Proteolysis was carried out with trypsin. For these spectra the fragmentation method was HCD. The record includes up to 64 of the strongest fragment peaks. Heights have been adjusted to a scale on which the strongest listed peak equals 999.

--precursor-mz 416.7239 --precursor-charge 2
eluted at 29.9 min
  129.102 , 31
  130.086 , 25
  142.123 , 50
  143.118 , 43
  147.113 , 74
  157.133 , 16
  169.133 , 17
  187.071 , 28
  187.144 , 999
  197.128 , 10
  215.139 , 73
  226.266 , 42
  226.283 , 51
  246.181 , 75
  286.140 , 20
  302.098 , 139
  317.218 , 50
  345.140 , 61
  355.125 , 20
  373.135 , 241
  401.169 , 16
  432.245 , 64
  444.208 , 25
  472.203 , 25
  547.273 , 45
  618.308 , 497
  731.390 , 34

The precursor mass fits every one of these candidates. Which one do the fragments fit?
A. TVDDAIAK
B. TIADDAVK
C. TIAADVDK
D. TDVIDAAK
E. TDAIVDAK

TIADDAVK (B). b and y ions matched: 2 for A, 8 for B, 5 for C, 2 for D and 3 for E.

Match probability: 0.99
Matched peaks:
187.144: a2
618.308: y6
373.135: internal ADDA
302.098: internal ADD
246.181: y2
147.113: y1
215.139: b2
432.245: y4
317.218: y3
547.273: y5
731.390: y7
129.102: y1-H2O
187.071: internal AD
130.086: y1-NH3
286.140: internal DAV
401.169: internal DDAV
197.128: b2-H2O